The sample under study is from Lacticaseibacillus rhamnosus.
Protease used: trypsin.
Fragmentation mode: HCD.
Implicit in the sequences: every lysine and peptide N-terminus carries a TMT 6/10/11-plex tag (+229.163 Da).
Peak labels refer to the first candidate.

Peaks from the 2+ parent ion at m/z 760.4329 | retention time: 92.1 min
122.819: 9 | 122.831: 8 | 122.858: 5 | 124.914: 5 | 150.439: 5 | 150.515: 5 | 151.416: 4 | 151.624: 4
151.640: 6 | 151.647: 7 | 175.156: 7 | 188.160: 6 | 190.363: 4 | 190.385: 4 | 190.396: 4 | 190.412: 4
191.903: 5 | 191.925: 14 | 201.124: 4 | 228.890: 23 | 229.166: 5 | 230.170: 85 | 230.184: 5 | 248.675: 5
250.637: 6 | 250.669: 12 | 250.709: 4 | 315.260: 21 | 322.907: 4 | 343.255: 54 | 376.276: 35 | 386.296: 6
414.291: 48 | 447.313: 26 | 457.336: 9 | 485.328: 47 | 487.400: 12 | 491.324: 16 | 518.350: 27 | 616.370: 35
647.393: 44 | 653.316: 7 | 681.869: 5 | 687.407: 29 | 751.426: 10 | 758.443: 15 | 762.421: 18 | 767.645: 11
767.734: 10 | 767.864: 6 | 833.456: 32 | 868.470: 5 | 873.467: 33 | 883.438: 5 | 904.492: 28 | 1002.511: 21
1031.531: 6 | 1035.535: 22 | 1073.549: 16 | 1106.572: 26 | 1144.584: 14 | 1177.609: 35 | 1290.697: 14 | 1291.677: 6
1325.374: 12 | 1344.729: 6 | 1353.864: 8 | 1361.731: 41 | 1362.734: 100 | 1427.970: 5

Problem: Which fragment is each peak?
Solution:
376.28,y1 +K
447.31,y2 +A
518.35,y3 +A
647.39,y4 +E
762.42,y5 +D
833.46,y6 +A
904.49,y7 +A
1035.54,y8 +M
1106.57,y9 +A
1177.61,y10 +A
343.26,b1 +L
414.29,b2 +A
485.33,b3 +A
616.37,b4 +M
687.41,b5 +A
758.44,b6 +A
873.47,b7 +D
1002.51,b8 +E
1073.55,b9 +A
1144.58,b10 +A
315.26,a1
386.30,a2
457.34,a3
751.43,prec-H2O^2+
230.17,whole tag

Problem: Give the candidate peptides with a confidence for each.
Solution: LAAMAADEAAK
Assignment confidence: 99%

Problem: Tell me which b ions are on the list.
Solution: b1, b2, b3, b4, b5, b6, b7, b8, b9 and b10.

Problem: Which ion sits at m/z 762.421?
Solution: At m/z 762.421 the ion is y5, which denotes the last 5 residues (DEAAK), charge 1+.

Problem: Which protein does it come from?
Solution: NlpC/P60 domain-containing protein (CYJ91_08745, A0AAP8J192), residues 219 to 229; it is shared, with other genes numbering 4.

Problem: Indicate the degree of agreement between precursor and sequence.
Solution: The theoretical value, m/z 760.4314, yields a relative error of +2.0 ppm.